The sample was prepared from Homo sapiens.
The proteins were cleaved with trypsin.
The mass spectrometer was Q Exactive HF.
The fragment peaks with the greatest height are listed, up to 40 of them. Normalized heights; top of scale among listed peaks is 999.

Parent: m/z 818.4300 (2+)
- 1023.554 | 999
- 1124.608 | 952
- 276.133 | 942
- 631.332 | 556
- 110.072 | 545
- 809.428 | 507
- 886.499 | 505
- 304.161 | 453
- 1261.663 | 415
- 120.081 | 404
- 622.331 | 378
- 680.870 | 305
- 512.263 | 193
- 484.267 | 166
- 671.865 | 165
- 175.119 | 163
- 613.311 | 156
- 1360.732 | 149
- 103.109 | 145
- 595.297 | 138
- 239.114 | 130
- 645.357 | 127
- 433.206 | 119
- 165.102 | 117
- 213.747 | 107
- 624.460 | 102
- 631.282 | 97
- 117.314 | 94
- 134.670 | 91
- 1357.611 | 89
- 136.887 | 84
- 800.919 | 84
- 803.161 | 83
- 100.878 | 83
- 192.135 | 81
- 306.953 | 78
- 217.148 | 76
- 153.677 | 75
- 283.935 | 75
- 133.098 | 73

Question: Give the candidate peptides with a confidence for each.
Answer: FQVHTHLQVIEER
Estimated confidence: 0.99
Close rivals: nothing close

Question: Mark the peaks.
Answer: y1 = 175.119, y2 = 304.161, y3 = 433.206, y5 = 645.357, y7 = 886.499, y8 = 1023.554, y9 = 1124.608, y10 = 1261.663, y10 2+ = 631.332, y11 = 1360.732, y11 2+ = 680.870, b2 = 276.133, b4 = 512.263, b5 = 613.311, y10-H2O 2+ = 622.331, y11-H2O 2+ = 671.865, b5-H2O = 595.297, a4 = 484.267, p-H2O 2+ = 809.428, internal-HT = 239.114, imm. H = 110.072, imm. F = 120.081

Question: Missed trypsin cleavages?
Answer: No site was missed.